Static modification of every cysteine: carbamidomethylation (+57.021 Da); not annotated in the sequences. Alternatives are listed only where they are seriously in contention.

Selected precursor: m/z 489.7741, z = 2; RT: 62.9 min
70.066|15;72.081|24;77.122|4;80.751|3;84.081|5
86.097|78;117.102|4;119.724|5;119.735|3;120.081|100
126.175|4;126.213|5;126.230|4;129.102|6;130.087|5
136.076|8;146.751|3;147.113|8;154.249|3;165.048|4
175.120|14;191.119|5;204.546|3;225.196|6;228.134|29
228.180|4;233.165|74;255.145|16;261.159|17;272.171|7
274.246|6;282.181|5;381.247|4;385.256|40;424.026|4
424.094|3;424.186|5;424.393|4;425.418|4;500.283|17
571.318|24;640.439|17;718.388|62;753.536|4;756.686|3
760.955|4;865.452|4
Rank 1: LFFADLPR
Est. probability: 0.99
PTMs: none
Calculated monoisotopic mass: 977.5335 Da
Backbone bonds with an ion: 7 of 7
Source protein: Muscle-specific protein 300 kDa (Msp300, M9MRD1)
Protein positions: 1032-1039
Organism: Drosophila melanogaster
Neutral mass: 977.534 Da
Peak labels: 70.066 [imm(P)] | 86.097 [imm(L/I)] | 120.081 [imm(F)] | 175.120 [y1] | 233.165 [a2] | 255.145 [y2-NH3] | 261.159 [b2] | 272.171 [y2] | 385.256 [y3] | 500.283 [y4] | 571.318 [y5] | 718.388 [y6] | 865.452 [y7]

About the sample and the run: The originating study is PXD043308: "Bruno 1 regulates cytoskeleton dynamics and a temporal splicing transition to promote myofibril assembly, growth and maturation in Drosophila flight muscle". The material is from Drosophila melanogaster. Digestion: trypsin. Fragment spectra were generated by HCD and measured on Q Exactive HF.